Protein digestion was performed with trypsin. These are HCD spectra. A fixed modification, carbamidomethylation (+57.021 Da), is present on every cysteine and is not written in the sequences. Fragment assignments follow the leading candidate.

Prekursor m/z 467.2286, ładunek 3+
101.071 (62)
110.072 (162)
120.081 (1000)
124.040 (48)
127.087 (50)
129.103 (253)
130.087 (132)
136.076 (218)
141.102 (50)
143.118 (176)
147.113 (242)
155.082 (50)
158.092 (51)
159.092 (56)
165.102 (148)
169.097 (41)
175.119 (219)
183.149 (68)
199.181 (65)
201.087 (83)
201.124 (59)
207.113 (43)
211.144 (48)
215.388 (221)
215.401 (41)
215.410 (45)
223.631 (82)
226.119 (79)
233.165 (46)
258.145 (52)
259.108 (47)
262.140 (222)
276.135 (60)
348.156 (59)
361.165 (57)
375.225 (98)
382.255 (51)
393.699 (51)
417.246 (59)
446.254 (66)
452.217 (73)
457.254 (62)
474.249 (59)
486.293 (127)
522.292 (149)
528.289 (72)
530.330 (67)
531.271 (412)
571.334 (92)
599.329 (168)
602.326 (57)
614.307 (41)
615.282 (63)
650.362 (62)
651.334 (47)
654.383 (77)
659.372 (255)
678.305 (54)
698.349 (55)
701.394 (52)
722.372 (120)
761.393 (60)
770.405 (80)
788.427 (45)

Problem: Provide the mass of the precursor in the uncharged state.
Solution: In daltons, 1398.664, from (m/z − 1.00728) × 3.

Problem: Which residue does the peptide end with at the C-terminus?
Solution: Lysine, symbol K.

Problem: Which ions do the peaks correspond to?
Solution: y1+ = 147.113; y2+ = 262.140; y3+ = 375.225; y4+ = 522.292; y5+ = 651.334; y6+ = 722.372; b3+ = 361.165; b4+ = 474.249; b5+ = 531.271; b6+ = 678.305; y1-H2O+ = 129.103; y1-NH3+ = 130.087; b6-CH4SO+ = 614.307; a4+ = 446.254; internal-AEF = 348.156; imm F = 120.081

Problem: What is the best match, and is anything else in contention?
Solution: RM(+15.99)GIGM(+15.99)AEFLDK (99%)

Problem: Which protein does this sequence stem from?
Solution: Squalene synthase (FDFT1, P37268, Homo sapiens), residues 149 to 160.

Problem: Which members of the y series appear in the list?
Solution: y1, y2, y3, y4, y5 and y6.

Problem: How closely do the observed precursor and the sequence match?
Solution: Theory gives m/z 467.2285; the error is then +0.3 ppm.

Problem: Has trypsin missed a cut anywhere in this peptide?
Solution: 1, on the C-terminal side of R1.